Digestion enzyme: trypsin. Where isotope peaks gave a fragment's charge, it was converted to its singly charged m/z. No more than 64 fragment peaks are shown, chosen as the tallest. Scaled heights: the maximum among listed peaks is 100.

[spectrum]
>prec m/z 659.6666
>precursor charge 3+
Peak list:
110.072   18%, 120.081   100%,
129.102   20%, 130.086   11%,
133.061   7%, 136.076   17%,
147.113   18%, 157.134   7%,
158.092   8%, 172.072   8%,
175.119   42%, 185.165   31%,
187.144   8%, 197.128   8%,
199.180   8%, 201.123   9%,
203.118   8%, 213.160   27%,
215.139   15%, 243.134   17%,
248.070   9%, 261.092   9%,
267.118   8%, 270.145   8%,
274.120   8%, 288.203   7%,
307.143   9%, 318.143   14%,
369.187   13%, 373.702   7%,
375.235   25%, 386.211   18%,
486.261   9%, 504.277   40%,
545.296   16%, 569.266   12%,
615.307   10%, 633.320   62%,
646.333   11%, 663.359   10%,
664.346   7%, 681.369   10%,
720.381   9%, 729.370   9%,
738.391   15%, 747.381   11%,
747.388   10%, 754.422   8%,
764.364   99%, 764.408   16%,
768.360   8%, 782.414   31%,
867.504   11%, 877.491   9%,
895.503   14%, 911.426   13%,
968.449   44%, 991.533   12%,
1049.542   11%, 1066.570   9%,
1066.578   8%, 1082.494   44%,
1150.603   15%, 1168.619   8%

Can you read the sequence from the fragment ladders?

Precursor neutral mass is 1975.978 Da (m/z 659.6666, charge state 3+).

The y series goes from the C-terminus, and its starting value is water plus a proton (19.018):
y1 175.119: +156.101 = R
y2 288.203: +113.084 = L/I
y3 375.235: +87.032 = S
y4 504.277: +129.042 = E
y5 633.320: +129.043 = E
y6 764.364: +131.044 = M
y7 911.426: +147.062 = F
y8 968.449: +57.023 = G
y9 1082.494: +114.045 = N
Remaining mass between the last y ion and MH+: 894.49 = an unassigned stretch

The b ladder begins at 1.007 (a proton) and is read from the N-terminus:
b(n) 386.211: +385.204 = an unassigned stretch
b(n) 681.369: +295.158 = an unassigned stretch
b(n) 782.414: +101.045 = T
b(n) 895.503: +113.089 = L/I
b(n) 1066.570: +171.067 = a gap (could be G + N, in either order)

The steps fix <gap 385.204><gap 295.158>TLNGFMEESLR, where a mass stands for residues that they leave open. Read L as L or I.

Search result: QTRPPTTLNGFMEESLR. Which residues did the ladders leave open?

385.204 Da is QTR, whose residues add up to 385.207.
295.158 Da is PPT, whose residues add up to 295.153.
Total: 1975.979 Da calculated, 1975.978 Da from the precursor.

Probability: 99%
Marked peaks: 120.081 (imm F), 158.092 (y1-NH3+), 172.072 (internal NG), 175.119 (y1+), 187.144 (internal TL-CO), 197.128 (internal TL-H2O), 201.123 (internal SL), 215.139 (internal TL), 261.092 (internal ME), 288.203 (y2+), 369.187 (b3-NH3+), 375.235 (y3+), 386.211 (b3+), 504.277 (y4+), 615.307 (y5-H2O+), 633.320 (y5+), 663.359 (b6-H2O+), 664.346 (b6-NH3+), 681.369 (b6+), 754.422 (a7+), 764.364 (y6+), 764.408 (b7-H2O+), 782.414 (b7+), 867.504 (a8+), 877.491 (b8-H2O+), 895.503 (b8+), 911.426 (y7+), 968.449 (y8+), 991.533 (b9-H2O+), 1049.542 (b10-NH3+), 1066.570 (b10+), 1082.494 (y9+)